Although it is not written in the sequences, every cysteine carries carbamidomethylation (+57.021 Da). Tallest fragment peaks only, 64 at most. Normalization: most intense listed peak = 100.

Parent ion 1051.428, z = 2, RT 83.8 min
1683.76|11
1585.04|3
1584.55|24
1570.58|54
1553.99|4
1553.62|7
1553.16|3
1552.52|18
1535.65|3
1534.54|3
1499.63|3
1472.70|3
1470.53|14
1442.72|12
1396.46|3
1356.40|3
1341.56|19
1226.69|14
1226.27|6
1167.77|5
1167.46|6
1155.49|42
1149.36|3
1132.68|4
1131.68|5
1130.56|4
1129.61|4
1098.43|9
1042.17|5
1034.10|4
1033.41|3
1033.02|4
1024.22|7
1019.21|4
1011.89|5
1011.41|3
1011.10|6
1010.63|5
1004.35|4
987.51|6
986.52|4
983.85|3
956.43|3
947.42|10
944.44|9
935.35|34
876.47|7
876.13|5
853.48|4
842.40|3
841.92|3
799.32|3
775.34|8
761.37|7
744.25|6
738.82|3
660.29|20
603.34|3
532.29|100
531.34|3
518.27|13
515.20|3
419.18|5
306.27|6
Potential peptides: {"DVGFVNEDAGYCDGAPEMR": "near certain, 99%"}
Mods: only the fixed ones
Formula: C87H128N24O33S2
Intensity explained: 78%
Backbone bonds with an ion: 14 of 18
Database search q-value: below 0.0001
Measured neutral mass: 2100.841 Da
Matched peaks: y2 = 306.27; b4 = 419.18; y4-NH3 = 515.20; b5 = 518.27; y4 = 532.29; y5 = 603.34; y6 = 660.29; b7-NH3 = 744.25; b7 = 761.37; y7 = 775.34; y15^2 = 842.40; b8 = 876.47; y8 = 935.35; y17^2 = 944.44; b9 = 947.42; b10-H2O = 986.52; b10-NH3 = 987.51; b10 = 1004.35; y9 = 1098.43; y10 = 1155.49; b11 = 1167.46; y11 = 1226.69; y12 = 1341.56; b13 = 1442.72; y13 = 1470.53; b14 = 1499.63; b15-H2O = 1552.52; b15 = 1570.58; y14 = 1584.55; y15 = 1683.76

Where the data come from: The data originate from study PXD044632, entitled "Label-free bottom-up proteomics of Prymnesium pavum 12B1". The sample derives from Prymnesium parvum. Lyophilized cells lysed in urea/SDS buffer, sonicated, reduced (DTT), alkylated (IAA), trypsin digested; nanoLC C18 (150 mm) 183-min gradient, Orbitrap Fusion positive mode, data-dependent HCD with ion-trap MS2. Recorded for this sample: strain: 12B1; material: lyophilized cell pellet; extract: tryptic peptides (urea/SDS lysate). The peptides result from digestion with trypsin. Spectra were acquired by CID fragmentation; the instrument was Orbitrap Fusion. MS2 resolution: low (0.5 m/z tolerance).